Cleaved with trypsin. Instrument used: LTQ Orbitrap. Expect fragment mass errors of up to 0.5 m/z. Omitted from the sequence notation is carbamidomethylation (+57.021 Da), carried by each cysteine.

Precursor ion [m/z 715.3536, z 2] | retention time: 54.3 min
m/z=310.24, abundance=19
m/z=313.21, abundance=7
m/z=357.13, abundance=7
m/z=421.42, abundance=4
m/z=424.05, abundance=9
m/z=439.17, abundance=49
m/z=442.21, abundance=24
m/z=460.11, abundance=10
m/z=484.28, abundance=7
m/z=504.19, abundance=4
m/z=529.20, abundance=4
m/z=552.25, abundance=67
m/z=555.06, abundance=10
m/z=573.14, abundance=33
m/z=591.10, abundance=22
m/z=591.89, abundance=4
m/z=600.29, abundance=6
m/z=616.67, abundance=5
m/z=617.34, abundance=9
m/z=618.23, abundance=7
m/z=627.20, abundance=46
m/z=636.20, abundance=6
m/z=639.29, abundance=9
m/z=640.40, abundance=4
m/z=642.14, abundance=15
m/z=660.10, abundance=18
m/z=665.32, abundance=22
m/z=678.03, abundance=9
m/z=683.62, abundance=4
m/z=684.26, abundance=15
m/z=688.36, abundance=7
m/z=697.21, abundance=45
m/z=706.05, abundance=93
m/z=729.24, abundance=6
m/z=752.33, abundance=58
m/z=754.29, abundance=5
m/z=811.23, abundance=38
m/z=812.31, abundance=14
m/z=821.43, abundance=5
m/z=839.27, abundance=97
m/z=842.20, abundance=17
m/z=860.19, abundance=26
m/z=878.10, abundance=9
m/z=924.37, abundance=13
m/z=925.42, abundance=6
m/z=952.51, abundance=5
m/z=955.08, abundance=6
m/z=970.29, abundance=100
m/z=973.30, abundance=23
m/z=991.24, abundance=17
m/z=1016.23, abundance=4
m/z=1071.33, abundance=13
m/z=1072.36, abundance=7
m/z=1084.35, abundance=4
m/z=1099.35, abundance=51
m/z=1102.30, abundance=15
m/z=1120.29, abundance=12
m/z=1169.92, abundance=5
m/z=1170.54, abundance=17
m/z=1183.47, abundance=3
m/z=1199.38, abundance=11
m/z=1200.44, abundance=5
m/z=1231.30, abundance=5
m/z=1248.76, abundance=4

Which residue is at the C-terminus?
R (arginine).

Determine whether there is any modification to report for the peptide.
Yes. To be listed: a heavy SILAC label on R13.

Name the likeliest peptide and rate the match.
TGTAEMSSILEER[Label:13C(6)]
Estimated confidence: 0.99

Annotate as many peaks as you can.
970.29: y8
839.27: y7
706.05: precursor-H2O 2+
552.25: y4
752.33: y6
1099.35: y9
439.17: y3
573.14: b6-H2O
860.19: b9-H2O
442.21: b5-H2O
973.30: b10-H2O
591.10: b6
665.32: y5
310.24: y2
660.10: b7-H2O
991.24: b10
1170.54: y10
1102.30: b11-H2O
1120.29: b11
460.11: b5
878.10: b9
678.03: b7
313.21: b4-H2O
636.20: y11 2+
952.51: y8-H2O
821.43: y7-H2O

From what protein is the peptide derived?
ATP synthase F(1) complex subunit alpha, mitochondrial (Atp5f1a, Q03265), residues 46 to 58.

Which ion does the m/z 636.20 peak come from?
The peak at m/z 636.20 is the ion y11 2+, which here means the last 11 residues (TAEMSSILEER), charge 2+.

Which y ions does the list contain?
y2, y3, y4, y5, y6, y7, y8, y9, y10 and y11.